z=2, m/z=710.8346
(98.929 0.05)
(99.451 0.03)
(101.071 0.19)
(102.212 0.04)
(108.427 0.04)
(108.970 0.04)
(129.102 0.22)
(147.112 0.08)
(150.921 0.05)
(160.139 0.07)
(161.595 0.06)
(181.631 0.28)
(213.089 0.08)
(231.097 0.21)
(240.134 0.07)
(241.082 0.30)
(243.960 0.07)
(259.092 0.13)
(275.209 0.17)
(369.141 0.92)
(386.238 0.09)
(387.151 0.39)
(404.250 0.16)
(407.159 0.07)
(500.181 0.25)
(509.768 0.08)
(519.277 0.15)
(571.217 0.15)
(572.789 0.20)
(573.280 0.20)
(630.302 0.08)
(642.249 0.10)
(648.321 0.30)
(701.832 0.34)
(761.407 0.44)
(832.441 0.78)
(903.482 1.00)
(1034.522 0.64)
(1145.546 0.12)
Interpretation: EEQMAALEDEKK (0.99)
PTMs: none | Molecular formula: C58H97N15O24S | Mass error: -0.4 ppm | Share of listed intensity explained: 88%
Fragment matches: 101.07 is imm(Q), 129.10 is y1-H2O, 147.11 is y1, 231.10 is a2, 241.08 is b2-H2O, 259.09 is b2, 275.21 is y2, 369.14 is b3-H2O, 386.24 is y3-H2O, 387.15 is b3, 404.25 is y3, 500.18 is b4-H2O, 519.28 is y4, 571.22 is b5-H2O, 572.79 is y10-H2O++, 573.28 is y10-NH3++, 630.30 is y5-H2O, 642.25 is b6-H2O, 648.32 is y5, 701.83 is p-H2O++, 761.41 is y6, 832.44 is y7, 903.48 is y8, 1034.52 is y9, 1145.55 is y10-NH3

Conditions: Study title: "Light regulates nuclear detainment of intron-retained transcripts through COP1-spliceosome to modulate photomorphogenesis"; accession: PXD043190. Taxonomy: Arabidopsis thaliana. Experimental condition: genotype: DCS1 overexpression (YFP tag); treatment: immunoprecipitation bait DCS1 (YFP tag). Protein cleavage by trypsin. Instrument: Orbitrap Fusion (fragmentation by HCD).